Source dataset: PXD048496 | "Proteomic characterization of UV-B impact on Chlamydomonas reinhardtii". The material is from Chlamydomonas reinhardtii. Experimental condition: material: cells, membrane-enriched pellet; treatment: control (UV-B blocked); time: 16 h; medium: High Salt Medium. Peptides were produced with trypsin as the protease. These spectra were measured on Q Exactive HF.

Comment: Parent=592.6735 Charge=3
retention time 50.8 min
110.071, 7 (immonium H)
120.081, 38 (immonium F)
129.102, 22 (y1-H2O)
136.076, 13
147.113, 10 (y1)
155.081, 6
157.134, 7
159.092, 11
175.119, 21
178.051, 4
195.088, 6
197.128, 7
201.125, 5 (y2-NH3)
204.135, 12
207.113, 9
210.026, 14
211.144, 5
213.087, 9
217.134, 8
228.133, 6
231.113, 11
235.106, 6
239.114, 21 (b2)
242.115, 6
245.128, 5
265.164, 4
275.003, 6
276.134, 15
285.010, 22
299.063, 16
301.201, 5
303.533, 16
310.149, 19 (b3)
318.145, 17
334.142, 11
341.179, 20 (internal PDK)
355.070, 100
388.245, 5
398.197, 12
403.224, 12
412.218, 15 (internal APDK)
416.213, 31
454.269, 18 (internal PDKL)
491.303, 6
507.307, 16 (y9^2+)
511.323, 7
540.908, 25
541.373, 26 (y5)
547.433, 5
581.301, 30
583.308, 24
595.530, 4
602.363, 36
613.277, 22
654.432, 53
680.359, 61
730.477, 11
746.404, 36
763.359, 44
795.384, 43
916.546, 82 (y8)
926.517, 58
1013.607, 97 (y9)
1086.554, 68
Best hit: THAPDKLPFVEPLLAK, probability 90%
Molecular formula: C84H134N20O22 | Calculated monoisotopic mass: 1774.9982 Da | Precursor error: +0.3 ppm | Share of listed intensity explained: 29% | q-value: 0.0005 | Species: Chlamydomonas reinhardtii | Neutral mass: 1774.999 Da | Stretches of unproven order: T1-H2, P4-L7, F9-E11, P12-A15